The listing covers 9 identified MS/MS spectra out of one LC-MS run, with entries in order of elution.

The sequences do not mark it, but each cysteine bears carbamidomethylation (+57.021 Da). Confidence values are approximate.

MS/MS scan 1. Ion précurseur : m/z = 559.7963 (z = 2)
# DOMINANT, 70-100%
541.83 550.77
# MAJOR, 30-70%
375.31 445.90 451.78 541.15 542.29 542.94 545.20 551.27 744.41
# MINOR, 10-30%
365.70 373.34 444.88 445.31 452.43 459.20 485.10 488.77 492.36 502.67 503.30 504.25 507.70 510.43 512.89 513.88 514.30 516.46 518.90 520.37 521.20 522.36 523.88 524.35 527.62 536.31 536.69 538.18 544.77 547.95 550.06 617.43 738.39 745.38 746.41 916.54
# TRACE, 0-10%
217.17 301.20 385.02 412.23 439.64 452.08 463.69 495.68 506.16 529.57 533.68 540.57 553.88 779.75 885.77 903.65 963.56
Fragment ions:
217.17 b2
373.34 b3
375.31 y3
451.78 y7^2
504.25 y4
516.46 y8^2
550.77 precursor-18^2
617.43 y5
744.41 b6
745.38 b6 iso1
746.41 y6
Ranking:
  SERELELSR (0.99)
Formula: C45H79N15O18
Explained intensity: 24%

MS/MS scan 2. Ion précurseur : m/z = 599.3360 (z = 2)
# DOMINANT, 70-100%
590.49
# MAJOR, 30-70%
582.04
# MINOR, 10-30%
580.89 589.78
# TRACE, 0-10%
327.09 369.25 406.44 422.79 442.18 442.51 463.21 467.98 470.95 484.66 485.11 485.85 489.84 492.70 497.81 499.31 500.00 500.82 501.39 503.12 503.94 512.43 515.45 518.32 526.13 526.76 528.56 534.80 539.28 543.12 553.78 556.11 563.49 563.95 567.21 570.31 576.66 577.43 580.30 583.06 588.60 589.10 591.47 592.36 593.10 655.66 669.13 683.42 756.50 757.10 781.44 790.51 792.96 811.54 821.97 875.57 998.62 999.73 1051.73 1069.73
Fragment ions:
369.25 b4-18
442.18 y4
499.31 y9^2
570.31 y5
590.49 precursor-18^2
683.42 y6
756.50 b7
811.54 y7
Ranking:
  EAADKLQGPLR (0.99)
Formula: C51H88N16O17
Explained intensity: 32%

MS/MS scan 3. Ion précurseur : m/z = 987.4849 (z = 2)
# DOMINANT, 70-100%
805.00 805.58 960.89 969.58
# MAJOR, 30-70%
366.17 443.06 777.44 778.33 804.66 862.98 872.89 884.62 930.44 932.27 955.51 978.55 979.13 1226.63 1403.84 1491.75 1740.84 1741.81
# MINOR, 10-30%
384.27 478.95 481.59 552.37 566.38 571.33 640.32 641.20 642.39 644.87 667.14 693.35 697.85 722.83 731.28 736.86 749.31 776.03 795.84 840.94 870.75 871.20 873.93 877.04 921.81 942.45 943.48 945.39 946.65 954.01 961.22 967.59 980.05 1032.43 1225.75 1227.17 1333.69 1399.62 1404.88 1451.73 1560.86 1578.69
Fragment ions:
366.17 b3
571.33 y5
642.39 y6
667.14 b13^2
731.28 b6-18
749.31 b6
805.00 y16^2
871.20 b17^2
942.45 y10
945.39 b8
978.55 precursor-18^2
1032.43 b9
1225.75 y13
1403.84 b14
1404.88 b14 iso1
1560.86 b16-17
1740.84 b17
1741.81 b17 iso1
Ranking:
  YSDVQRPVSGSGVASSYSK (0.90)
Formula: C84H132N24O31
Explained intensity: 28%

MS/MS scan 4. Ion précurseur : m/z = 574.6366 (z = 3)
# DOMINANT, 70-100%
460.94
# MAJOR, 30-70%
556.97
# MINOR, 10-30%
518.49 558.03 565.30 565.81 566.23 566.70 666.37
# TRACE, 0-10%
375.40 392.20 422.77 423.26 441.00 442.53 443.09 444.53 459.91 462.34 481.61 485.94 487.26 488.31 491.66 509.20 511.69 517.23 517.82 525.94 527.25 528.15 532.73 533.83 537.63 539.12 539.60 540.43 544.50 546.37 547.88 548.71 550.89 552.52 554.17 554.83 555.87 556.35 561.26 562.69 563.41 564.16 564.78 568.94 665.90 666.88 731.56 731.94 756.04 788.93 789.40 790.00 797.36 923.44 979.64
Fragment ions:
487.26 b5
518.49 y10^2
537.63 b11^2
Ranking:
  KIGTSVTTGTQDSGELK (0.90)
Formula: C71H124N20O29
Explained intensity: 4%

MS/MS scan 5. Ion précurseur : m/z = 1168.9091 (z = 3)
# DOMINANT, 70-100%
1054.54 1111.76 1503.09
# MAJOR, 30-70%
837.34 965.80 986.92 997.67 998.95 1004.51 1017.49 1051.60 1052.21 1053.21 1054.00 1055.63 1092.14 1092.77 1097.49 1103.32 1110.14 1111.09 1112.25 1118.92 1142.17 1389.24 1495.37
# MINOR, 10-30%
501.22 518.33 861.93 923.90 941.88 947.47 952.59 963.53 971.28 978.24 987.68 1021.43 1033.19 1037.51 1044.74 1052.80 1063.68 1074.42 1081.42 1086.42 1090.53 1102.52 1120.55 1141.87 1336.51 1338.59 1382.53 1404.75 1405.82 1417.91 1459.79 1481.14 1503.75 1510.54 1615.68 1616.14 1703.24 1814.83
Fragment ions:
501.22 y4
963.53 y8
978.24 b19-18^2
986.92 b19^2
1074.42 y9-17
1090.53 b21-18^2
1092.77 y29^3
1120.55 b31^3
1404.75 y12
1417.91 b26^2
1503.09 b28^2
1616.14 b30^2
1814.83 b17
Ranking:
  TGAEKEISQNEKELGEASAKPSEQEYVAPEQK (0.90)
Formula: C148H238N40O58
Explained intensity: 20%

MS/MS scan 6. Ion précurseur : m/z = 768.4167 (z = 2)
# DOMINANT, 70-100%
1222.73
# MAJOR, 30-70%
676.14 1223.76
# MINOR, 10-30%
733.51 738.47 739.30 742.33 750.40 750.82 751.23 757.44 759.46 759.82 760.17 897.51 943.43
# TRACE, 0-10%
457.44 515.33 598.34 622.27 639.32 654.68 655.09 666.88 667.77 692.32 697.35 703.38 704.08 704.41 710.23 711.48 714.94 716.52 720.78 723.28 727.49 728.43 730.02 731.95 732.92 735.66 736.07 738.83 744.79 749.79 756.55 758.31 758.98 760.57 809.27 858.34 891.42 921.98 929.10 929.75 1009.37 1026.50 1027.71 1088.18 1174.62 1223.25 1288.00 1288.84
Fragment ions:
622.27 b6-17
639.32 b6
676.14 y12^2
711.48 y13^2
727.49 y6
759.46 precursor-18^2
897.51 y8
1026.50 y9
1222.73 y11
Ranking:
  NAKPVEGIFFGTQK (0.90)
Formula: C71H110N18O20
Explained intensity: 30%

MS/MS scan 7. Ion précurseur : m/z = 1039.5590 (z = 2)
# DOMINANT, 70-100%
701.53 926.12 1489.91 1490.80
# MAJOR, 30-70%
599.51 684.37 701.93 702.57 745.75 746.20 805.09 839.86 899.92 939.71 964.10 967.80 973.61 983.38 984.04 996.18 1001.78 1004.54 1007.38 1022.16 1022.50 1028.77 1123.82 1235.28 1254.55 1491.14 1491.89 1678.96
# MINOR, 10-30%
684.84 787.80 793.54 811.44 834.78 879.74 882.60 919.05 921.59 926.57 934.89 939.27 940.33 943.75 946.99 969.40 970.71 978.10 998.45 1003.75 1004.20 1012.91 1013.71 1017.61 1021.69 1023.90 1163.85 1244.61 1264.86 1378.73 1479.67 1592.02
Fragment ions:
701.53 y6
745.75 y13^2
921.59 y8
939.71 y17^2
983.38 y18^2
1489.91 y13
1490.80 y13 iso1
Ranking:
  LSSISTPTEIQGYPIKSEK (0.90)
Formula: C92H152N22O32
Explained intensity: 19%

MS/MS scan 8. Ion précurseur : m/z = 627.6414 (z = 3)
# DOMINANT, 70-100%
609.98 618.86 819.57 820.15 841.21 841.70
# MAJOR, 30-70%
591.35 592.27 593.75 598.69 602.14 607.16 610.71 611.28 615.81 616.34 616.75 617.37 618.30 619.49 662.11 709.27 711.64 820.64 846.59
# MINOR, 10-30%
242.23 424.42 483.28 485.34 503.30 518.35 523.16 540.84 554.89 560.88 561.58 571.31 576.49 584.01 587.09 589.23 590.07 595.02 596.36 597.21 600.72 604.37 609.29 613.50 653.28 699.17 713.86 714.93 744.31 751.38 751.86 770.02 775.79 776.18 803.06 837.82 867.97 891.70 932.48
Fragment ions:
242.23 y2-18
485.34 y4
518.35 b10^2
699.17 b13^2 or y6
744.31 b8
846.59 y7
867.97 b16^2
Ranking:
  AVGEDGNTYQFDVPQIK (0.90)
Formula: C83H125N21O29
Explained intensity: 9%

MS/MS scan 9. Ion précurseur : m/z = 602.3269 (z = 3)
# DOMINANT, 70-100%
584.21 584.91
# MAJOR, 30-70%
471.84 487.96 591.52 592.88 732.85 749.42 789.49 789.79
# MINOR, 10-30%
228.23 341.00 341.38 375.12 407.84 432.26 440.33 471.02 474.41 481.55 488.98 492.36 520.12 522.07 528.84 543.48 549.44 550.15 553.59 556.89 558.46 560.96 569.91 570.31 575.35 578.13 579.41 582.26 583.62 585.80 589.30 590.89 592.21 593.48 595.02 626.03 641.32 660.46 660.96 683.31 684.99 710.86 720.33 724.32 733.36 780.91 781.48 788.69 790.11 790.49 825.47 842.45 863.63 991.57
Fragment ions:
228.23 b2
341.38 b3
407.84 b7^2
432.26 y7^2
440.33 b4
471.84 b8^2
528.84 b9^2
732.85 y12^2
749.42 y6
789.79 y13^2
863.63 y7
991.57 y8
Ranking:
  NLIVFNLQNPQTEFK (0.90)
Formula: C83H129N21O24
Explained intensity: 23%

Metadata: Species sampled: Arabidopsis thaliana. The study searches for proteins interacting with ARGONAUTE 1 (AGO1) in Arabidopsis seedlings grown under copper deficiency or copper sufficiency. Twin-Strep-tagged AGO1 complexes from independent transgenic lines were affinity purified and identified by tandem MS, with a TST-GFP line as a control for nonspecific binding. Seedlings grown 12 days on Cu-sufficient or Cu-deficient plates; TST-AGO1 complexes purified on Strep-Tactin XT; short SDS-PAGE, in-gel trypsin digestion, C18 desalting; nanoLC C18 60 min gradient, Orbitrap Fusion positive DDA Top50 with CID ion-trap MS/MS. The sample: strain: Col-0; material: seedlings; time: 12 days growth; extract: Strep-Tactin affinity purification of TST-AGO1 complexes. Enzyme: trypsin. Fragmentation was carried out by CID, with Orbitrap Fusion as the instrument. MS2 resolution: low (0.5 m/z tolerance).